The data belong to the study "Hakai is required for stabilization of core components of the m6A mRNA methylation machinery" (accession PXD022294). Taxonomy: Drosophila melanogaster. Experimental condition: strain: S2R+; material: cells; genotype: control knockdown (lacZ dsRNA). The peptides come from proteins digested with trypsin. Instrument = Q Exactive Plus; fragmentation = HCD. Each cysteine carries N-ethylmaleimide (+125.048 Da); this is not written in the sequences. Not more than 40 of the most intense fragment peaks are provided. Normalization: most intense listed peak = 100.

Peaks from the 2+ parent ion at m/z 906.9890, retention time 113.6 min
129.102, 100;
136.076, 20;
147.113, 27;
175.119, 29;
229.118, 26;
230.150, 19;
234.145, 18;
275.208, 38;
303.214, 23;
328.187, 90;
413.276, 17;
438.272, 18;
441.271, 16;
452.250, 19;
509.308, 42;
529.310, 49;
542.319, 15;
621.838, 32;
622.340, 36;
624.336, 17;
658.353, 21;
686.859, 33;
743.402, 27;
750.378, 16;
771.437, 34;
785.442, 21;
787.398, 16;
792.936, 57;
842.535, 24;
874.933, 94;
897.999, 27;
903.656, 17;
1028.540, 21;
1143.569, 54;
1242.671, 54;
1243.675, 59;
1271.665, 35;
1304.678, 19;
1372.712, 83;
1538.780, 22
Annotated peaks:
m/z 129.102: y1-H2O
m/z 136.076: Y immonium
m/z 147.113: y1
m/z 229.118: b2
m/z 230.150: int. TK
m/z 275.208: y2
m/z 328.187: b3
m/z 413.276: a4
m/z 438.272: y3
m/z 441.271: b4
m/z 509.308: y4
m/z 542.319: b5
m/z 624.336: y5
m/z 686.859: y11++
m/z 743.402: y12++
m/z 785.442: b7
m/z 787.398: y6
m/z 792.936: y13++
m/z 1028.540: y8
m/z 1143.569: y9
m/z 1271.665: y10
m/z 1304.678: b11
m/z 1372.712: y11
m/z 1538.780: b13
Top candidate: LDVITKDQLYDAYKK
Match probability: 99%
Other possibilities: n/a
PTMs: none
Calculated monoisotopic mass: 1811.9669 Da
Intensity explained: 60%
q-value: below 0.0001